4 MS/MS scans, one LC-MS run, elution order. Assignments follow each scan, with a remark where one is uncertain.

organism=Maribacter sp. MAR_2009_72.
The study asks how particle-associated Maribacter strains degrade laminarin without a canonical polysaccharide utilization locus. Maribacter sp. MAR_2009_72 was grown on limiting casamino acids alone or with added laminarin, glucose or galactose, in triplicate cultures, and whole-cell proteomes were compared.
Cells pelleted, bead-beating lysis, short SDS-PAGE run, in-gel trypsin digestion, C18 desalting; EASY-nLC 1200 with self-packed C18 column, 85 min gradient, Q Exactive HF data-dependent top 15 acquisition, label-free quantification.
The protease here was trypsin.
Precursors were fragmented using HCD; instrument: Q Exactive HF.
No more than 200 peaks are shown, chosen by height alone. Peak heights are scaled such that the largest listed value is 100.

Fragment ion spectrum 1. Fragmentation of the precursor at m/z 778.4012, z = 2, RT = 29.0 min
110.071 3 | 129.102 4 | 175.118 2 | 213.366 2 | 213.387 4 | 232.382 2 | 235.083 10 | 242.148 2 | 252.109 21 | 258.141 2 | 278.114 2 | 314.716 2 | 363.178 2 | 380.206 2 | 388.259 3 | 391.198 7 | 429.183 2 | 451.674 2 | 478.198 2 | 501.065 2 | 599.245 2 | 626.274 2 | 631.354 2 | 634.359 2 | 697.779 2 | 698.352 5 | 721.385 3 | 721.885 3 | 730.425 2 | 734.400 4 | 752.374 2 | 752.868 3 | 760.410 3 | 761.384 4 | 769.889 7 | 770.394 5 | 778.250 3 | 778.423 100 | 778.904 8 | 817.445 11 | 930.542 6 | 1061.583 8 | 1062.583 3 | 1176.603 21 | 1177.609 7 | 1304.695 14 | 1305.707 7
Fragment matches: 175.118 (y1 +R) | 631.354 (y5) | 730.425 (y6 +V) | 817.445 (y7 +S) | 930.542 (y8 +L) | 1061.583 (y9 +M) | 1176.603 (y10 +D) | 1304.695 (y11 +K) | 721.385 (y12 2+ +H) | 252.109 (b2 +NH) | 380.206 (b3 +K) | 626.274 (b5 +DM) | 235.083 (b2-NH3) | 363.178 (b3-NH3) | 769.889 (precursor-NH3 2+) | 110.071 (H immonium) | 721.885 (y12 2+ isotope) | 770.394 (precursor-NH3 2+ isotope) | 1062.583 (y9 isotope) | 1177.609 (y10 isotope) | 1305.707 (y11 isotope)
Peptide call: NHKDMLSVQTLNR - 99%

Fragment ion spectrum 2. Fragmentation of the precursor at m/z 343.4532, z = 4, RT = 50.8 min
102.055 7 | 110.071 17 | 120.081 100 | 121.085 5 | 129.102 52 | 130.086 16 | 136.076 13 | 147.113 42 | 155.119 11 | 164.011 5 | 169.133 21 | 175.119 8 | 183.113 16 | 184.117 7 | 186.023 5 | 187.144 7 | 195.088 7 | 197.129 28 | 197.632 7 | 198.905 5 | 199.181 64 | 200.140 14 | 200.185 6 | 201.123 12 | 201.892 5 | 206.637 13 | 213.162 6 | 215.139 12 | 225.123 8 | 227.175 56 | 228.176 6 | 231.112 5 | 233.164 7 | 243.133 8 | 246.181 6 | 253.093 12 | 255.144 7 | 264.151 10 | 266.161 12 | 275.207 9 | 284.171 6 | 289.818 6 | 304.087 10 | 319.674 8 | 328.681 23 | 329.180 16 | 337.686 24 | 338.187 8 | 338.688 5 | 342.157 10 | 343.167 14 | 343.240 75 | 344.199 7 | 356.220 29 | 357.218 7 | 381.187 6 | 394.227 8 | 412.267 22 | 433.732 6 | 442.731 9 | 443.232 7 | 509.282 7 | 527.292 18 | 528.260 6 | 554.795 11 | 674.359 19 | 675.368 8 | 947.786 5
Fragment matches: 147.113 (y1 +K) | 275.207 (y2 +K) | 412.267 (y3 +H) | 206.637 (y3 2+) | 527.292 (y4 +D) | 264.151 (y4 2+) | 674.359 (y5 +F) | 337.686 (y5 2+) | 394.227 (y6 2+ +I) | 227.175 (b2 +LL) | 356.220 (b3 +E) | 129.102 (y1-H2O) | 130.086 (y1-NH3) | 509.282 (y4-H2O) | 255.144 (y4-H2O 2+) | 328.681 (y5-H2O 2+) | 442.731 (y7-NH3 2+) | 199.181 (a2) | 215.139 (internal LE-CO) | 225.123 (internal LE-H2O) | 243.133 (internal LE) | 253.093 (internal DH) | 266.161 (internal HK) | 381.187 (internal DHK) | 528.260 (internal FDHK) | 102.055 (E immonium) | 110.071 (H immonium) | 120.081 (F immonium) | 121.085 (F immonium isotope) | 200.185 (a2 isotope) | 228.176 (b2 isotope) | 329.180 (y5-H2O 2+ isotope) | 338.187 (y5 2+ isotope) | 338.688 (y5 2+ 2nd isotope) | 443.232 (y7-NH3 2+ isotope) | 675.368 (y5 isotope)
Peptide call: LLELNIFDHKK via the M+1 peak - 99%

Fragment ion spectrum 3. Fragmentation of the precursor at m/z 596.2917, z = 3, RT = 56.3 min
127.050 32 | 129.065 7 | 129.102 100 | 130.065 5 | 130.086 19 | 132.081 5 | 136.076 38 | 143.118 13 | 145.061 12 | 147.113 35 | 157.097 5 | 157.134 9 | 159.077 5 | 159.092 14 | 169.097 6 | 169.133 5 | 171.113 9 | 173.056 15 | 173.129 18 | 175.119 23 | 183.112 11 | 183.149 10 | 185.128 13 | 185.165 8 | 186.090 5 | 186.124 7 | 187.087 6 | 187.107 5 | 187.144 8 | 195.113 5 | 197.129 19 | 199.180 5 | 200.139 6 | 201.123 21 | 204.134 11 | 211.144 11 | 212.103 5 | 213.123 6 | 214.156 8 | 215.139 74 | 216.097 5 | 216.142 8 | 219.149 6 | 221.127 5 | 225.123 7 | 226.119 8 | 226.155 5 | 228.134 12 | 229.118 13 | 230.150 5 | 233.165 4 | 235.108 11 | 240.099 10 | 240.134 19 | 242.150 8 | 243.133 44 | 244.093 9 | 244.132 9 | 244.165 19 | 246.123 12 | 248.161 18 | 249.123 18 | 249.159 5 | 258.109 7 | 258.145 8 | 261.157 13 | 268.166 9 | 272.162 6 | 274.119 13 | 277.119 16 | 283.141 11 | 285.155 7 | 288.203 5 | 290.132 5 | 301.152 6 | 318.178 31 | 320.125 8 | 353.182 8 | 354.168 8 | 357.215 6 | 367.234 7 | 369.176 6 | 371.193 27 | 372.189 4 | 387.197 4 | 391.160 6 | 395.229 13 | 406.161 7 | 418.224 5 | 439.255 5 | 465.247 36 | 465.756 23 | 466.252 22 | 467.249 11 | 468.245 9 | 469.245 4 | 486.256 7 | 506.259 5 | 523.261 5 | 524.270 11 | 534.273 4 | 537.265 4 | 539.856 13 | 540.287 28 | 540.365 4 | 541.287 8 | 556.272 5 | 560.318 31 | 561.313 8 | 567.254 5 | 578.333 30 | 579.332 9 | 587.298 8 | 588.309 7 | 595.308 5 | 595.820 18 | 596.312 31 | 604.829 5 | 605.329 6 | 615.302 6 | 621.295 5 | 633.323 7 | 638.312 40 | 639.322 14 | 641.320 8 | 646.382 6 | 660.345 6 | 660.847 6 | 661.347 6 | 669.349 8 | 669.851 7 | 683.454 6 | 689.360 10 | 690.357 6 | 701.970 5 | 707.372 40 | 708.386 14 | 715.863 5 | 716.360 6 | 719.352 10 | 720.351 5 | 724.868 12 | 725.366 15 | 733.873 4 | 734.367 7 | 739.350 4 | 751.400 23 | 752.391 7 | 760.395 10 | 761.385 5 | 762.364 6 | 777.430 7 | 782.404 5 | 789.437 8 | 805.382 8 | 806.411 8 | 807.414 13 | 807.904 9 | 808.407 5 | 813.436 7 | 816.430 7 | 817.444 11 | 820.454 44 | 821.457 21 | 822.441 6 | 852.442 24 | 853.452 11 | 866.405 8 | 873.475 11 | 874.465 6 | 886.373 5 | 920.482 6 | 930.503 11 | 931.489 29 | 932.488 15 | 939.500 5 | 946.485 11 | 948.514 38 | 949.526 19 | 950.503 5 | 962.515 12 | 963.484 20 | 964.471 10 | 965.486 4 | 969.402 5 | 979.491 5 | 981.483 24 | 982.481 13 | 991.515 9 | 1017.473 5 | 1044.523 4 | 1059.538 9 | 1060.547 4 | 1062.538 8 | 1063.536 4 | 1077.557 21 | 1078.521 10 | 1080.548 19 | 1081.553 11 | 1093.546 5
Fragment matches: 147.113 (y1 +K) | 248.161 (y2 +T) | 395.229 (y3 +F) | 524.270 (y4 +E) | 638.312 (y5 +N) | 751.400 (y6 +L) | 852.442 (y7 +T) | 981.483 (y8 +E) | 1080.548 (y9 +V) | 604.829 (y10 2+ +K) | 669.349 (y11 2+ +E) | 733.873 (y12 2+ +E) | 807.414 (y13 2+ +F) | 173.056 (b2 +GD) | 320.125 (b3 +F) | 805.382 (b7) | 129.102 (y1-H2O) | 130.086 (y1-NH3) | 230.150 (y2-H2O) | 506.259 (y4-H2O) | 621.295 (y5-NH3) | 734.367 (y6-NH3) | 963.484 (y8-H2O) | 964.471 (y8-NH3) | 1062.538 (y9-H2O) | 660.345 (y11-H2O 2+) | 724.868 (y12-H2O 2+) | 725.366 (y12-NH3 2+) | 1017.473 (b9-H2O) | 145.061 (a2) | 357.215 (internal EKV) | 391.160 (internal NEF) | 406.161 (internal FEE) | 486.256 (internal EEKV) | 605.329 (y10 2+ isotope) | 660.847 (y11-H2O 2+ isotope) | 661.347 (y11-H2O 2+ 2nd isotope) | 669.851 (y11 2+ isotope) | 853.452 (y7 isotope) | 982.481 (y8 isotope) | 1063.536 (y9-H2O isotope) | 1081.553 (y9 isotope)
Peptide call: GDFEEKVETLNEFTK via the M+1 peak - 99%

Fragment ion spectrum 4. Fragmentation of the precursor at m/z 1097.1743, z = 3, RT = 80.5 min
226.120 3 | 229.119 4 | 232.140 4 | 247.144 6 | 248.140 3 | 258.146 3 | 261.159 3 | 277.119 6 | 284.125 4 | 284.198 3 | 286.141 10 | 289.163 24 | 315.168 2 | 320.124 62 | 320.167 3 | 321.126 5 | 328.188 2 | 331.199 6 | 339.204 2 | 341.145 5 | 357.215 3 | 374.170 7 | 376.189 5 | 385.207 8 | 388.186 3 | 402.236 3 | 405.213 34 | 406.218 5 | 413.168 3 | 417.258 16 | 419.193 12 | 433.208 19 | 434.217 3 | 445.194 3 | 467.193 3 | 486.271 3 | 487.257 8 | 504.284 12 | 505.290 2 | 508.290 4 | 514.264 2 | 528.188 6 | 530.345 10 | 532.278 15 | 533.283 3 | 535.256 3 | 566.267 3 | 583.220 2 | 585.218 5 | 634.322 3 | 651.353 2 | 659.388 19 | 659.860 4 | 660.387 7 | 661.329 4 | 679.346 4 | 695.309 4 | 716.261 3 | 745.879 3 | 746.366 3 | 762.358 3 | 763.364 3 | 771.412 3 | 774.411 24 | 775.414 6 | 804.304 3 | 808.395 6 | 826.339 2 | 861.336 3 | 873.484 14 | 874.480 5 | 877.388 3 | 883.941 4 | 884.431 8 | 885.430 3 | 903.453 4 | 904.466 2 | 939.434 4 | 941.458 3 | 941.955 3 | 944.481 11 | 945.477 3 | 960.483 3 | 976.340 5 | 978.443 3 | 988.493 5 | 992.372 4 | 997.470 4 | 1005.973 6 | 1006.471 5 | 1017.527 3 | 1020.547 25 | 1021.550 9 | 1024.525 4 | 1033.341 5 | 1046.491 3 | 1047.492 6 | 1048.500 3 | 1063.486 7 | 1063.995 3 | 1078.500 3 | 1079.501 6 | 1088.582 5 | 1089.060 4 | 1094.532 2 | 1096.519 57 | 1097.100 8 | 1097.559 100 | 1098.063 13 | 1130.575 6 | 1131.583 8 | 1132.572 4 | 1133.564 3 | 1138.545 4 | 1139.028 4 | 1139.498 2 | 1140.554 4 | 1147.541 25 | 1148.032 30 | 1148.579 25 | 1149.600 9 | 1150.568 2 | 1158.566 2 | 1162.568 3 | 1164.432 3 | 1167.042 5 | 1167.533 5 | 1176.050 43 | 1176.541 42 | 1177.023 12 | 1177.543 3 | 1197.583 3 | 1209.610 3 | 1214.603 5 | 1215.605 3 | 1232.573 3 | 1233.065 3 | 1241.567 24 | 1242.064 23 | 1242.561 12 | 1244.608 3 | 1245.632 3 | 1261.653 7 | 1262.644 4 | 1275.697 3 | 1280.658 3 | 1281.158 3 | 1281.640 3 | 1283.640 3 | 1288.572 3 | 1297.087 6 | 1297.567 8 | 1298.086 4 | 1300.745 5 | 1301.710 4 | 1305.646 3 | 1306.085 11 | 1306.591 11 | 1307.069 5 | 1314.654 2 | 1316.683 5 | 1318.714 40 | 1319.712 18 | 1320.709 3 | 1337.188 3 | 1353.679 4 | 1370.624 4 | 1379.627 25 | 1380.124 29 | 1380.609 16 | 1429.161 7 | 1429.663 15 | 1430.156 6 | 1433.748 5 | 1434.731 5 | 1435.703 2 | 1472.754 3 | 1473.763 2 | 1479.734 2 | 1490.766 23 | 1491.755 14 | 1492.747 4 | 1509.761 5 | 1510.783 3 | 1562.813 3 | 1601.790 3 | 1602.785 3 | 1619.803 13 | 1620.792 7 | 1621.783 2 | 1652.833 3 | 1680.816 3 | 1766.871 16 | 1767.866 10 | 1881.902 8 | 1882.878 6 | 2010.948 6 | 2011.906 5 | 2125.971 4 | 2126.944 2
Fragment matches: none made
Peptide call: unknown